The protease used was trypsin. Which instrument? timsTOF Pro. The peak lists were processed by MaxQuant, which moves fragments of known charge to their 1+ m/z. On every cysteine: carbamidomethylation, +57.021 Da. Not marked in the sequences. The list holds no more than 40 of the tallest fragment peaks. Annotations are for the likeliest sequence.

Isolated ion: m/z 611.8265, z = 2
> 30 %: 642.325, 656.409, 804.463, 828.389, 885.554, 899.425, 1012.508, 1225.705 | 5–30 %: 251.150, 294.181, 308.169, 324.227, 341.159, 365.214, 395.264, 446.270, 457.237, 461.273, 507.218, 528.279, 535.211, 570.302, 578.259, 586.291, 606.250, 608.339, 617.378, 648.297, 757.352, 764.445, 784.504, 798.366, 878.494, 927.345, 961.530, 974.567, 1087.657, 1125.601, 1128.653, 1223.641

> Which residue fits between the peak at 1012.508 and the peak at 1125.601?
Taking the difference yields 113.093, in agreement with leucine or isoleucine (L/I), residue mass 113.084.

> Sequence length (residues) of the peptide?
12 residues.

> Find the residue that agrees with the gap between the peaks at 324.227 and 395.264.
Gap 71.037: alanine (A), residue mass 71.037.

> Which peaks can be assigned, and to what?
294.181: y2 +FK, 365.214: y3 +A, 528.279: y4 +Y, 642.325: y6 +GG, 757.352: y7 +D, 828.389: y8 +A, 899.425: y9 +A, 1012.508: y10 +I, 1125.601: y11 +L, 324.227: b3 +PLI, 395.264: b4 +A

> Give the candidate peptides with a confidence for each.
1) PLIAADGGYAFK (very strong, 99%)

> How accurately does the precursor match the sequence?
-0.8 ppm, based on a calculated m/z of 611.8270.

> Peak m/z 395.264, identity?
m/z 395.264 is labelled b4, which refers to the first 4 residues (PLIA), charge 1+.